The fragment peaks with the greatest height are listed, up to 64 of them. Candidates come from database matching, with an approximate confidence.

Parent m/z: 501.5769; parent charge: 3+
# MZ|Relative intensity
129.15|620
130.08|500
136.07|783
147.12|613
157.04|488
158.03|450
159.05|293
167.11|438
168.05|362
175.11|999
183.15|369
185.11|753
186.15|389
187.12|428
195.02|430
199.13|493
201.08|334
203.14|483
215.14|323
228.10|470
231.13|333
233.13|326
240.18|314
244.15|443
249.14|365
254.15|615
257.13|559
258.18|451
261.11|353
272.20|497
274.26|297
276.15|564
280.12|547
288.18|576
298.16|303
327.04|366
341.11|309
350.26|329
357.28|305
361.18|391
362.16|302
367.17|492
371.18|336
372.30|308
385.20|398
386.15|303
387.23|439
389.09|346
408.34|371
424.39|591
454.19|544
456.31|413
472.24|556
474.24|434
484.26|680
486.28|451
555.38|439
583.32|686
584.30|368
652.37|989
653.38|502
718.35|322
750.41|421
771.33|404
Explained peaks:
* 652.37 = y6-H3PO4
* 185.11 = b2
* 129.15 = y1-H2O
* 147.12 = y1
* 424.39 = y7²⁺
* 276.15 = y2
* 472.24 = b5
* 272.20 = b3
* 486.28 = y4
* 244.15 = a3
* 750.41 = y6
* 385.20 = b4
Match: SPSLSPSPPS[+79.9663]PIEK (95%)
PTMs: phosphorylation on S10; Precursor mass error: +1.5 ppm; Intensity explained: 23%; Neutral mass: 1501.709 Da; Order not fixed by the main ion series: S1-P2, P6-S7, P9-S10, P11-I12

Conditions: The sample was obtained from Mus musculus. Spectra were acquired on Orbitrap Fusion Lumos. MS2 resolution: low (0.5 m/z tolerance).